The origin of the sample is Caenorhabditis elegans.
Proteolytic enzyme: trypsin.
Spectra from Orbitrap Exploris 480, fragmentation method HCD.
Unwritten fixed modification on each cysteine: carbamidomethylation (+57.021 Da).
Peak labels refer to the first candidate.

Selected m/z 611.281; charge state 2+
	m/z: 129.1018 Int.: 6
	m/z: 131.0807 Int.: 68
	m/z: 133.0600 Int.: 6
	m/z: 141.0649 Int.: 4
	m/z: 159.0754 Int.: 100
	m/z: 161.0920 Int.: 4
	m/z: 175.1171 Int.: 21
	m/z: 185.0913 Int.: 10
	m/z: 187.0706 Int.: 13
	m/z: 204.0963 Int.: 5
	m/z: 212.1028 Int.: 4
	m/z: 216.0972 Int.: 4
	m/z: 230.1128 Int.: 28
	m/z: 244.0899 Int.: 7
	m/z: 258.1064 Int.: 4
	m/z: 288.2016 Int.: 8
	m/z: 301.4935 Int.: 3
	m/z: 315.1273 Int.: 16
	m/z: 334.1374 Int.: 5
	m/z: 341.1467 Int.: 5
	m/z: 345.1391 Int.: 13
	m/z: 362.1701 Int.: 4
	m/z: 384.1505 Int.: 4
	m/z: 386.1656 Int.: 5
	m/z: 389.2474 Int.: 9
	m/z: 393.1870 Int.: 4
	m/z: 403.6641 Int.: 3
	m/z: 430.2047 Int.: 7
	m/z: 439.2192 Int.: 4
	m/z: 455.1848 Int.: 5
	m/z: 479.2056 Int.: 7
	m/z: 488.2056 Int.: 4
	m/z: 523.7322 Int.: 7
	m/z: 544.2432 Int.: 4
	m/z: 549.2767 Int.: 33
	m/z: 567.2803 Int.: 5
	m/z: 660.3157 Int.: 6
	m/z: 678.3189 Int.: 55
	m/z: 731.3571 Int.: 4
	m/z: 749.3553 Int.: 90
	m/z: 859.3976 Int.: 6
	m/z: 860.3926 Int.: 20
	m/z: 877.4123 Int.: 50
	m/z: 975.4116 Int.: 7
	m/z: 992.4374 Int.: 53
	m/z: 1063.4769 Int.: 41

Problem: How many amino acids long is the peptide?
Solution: 11 residues in total.

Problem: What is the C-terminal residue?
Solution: The residue is arginine (R).

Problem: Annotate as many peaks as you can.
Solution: y1+ (175.12), y2+ (288.20), y3+ (389.25), y4+ (549.28), y5+ (678.32), y6+ (749.36), y7+ (877.41), y8+ (992.44), y9+ (1063.48), b2+ (159.08), b3+ (230.11), b4+ (345.14), y5-H2O+ (660.32), y7-H2O+ (859.40), y7-NH3+ (860.39), y7-H2O++ (430.20), y8-NH3+ (975.41), y8-NH3++ (488.21), y9-NH3++ (523.73), b2-H2O+ (141.06), b3-H2O+ (212.10), b5-H2O+ (455.18), a2+ (131.08), int(AD) (187.07), int(DQ-CO) (216.10), int(DQ) (244.09), int(AAD) (258.11), int(ADQ) (315.13), int(AADQ) (386.17)

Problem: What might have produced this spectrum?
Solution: SAADQAECTLR - high, 99%

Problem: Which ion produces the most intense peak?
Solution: m/z 159.0754 is labelled b2+, which refers to the first 2 residues (SA), charge 1+.

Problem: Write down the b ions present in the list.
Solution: b2, b3 and b4.

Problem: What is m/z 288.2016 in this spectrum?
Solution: The peak at m/z 288.2016 is y2+: the last 2 residues (LR), charge 1+.

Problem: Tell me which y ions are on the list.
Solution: y1, y2, y3, y4, y5, y6, y7, y8 and y9.